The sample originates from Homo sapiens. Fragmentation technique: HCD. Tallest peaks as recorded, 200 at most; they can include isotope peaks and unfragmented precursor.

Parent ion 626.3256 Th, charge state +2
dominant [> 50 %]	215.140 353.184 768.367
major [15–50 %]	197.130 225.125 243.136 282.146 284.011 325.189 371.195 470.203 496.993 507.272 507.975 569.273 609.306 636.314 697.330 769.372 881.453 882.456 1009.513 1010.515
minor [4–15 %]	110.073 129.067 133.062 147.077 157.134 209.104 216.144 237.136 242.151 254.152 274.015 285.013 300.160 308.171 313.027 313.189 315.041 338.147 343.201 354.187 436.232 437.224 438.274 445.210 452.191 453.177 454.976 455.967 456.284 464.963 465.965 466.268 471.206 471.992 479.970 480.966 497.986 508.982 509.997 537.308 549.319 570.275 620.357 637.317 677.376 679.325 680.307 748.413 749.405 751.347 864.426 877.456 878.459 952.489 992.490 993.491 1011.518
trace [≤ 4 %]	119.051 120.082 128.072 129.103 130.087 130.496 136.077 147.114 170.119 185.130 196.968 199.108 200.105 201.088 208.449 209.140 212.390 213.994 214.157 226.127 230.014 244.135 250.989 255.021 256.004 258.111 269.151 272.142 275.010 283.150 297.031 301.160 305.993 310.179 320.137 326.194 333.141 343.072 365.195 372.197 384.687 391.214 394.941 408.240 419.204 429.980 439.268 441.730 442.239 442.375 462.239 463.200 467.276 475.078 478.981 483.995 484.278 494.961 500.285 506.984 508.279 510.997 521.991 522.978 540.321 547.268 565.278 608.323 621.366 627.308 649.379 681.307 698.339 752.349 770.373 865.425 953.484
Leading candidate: EIGAIAQVHAEN
Conf.: tentative
Competing matches: ELGAIAQVHAEN (tentative)
I/L variants: identical fragment masses.
Peak identities, assuming the first: 215.140: a2, 768.367: y7, 353.184: b4-18, 470.203: y4, 1009.513: y10, 881.453: y8, 282.146: b3-18, 769.372: y7+i, 225.125: b2-18, 1010.515: y10+i, 569.273: y5, 697.330: y6, 371.195: b4, 243.136: b2, 882.456: y8+i, 436.232: int AQVH, 466.268: b5-18, 354.187: b4-18+i, 300.160: b3, 209.104: int HA, 242.151: int IGA, 751.347: y7-17, 216.144: a2+i, 680.307: y6-17, 471.206: y4+i, 133.062: y1, 237.136: int VH, 992.490: y10-17, 129.067: int GA, 952.489: y9, 679.325: y6-18, 110.073: imm H, 864.426: y8-17, 157.134: int AI-28, 1011.518: y10+2i, 313.189: int IAQ, 343.201: a4, 308.171: int VHA, 570.275: y5+i, 452.191: y4-18, 456.284: a5, 338.147: int HAE, 993.491: y10-17+i, 537.308: b6-18, 453.177: y4-17, 953.484: y9+i, 333.141: y3, 283.150: b3-18+i, 372.197: b4+i, 698.339: y6+i, 365.195: int QVH, 752.349: y7-17+i, 865.425: y8-17+i, 770.373: y7+2i, 681.307: y6-17+i, 320.137: int HAE-18, 484.278: b5, 185.130: int AI, 200.105: int AQ, 384.687: y7^2, 467.276: b5-18+i, 301.160: b3+i, 226.127: b2-18+i, 201.088: int AE, 209.140: int VH-28